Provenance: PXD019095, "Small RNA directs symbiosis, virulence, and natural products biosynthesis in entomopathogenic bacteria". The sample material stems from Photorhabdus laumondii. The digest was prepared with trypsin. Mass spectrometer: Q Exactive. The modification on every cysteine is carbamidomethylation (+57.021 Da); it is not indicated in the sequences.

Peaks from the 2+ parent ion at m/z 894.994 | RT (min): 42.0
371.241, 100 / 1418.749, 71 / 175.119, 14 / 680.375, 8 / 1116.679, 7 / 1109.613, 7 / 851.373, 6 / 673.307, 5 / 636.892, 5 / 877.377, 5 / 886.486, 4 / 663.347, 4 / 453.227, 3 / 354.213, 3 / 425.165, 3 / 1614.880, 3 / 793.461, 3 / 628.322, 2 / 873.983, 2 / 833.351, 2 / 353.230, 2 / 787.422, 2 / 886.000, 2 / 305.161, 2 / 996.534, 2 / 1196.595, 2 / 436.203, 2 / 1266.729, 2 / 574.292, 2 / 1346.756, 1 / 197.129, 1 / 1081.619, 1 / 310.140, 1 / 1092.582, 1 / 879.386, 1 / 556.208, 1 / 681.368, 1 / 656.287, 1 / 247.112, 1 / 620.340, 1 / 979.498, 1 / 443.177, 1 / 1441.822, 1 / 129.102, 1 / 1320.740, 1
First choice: MAQGERPLILPPDPVR
Confidence: 90%
Lower-ranked matches: none found
Mods: none
Share of listed intensity explained: 85%
Organism: Photorhabdus laumondii
Observed mass: 1787.973 Da
Stretches of unproven order: M1-E5, P7-I9, P11-D13, P14-V15
Labelled peaks:
175.12: y1
197.13: int PV
310.14: int PPD
353.23: y3-H2O
354.21: y3-NH3
371.24: y3
636.89: y11++
656.29: b6-NH3
663.35: y6-NH3
673.31: b6
680.38: y6
681.37: y6 M+1
793.46: y7
886.00: precursor-H2O++
886.49: precursor-NH3++
979.50: b9-NH3
996.53: b9
1081.62: a10
1092.58: b10-NH3
1109.61: b10
1116.68: y10
1418.75: b13
1441.82: y13-NH3
1614.88: b15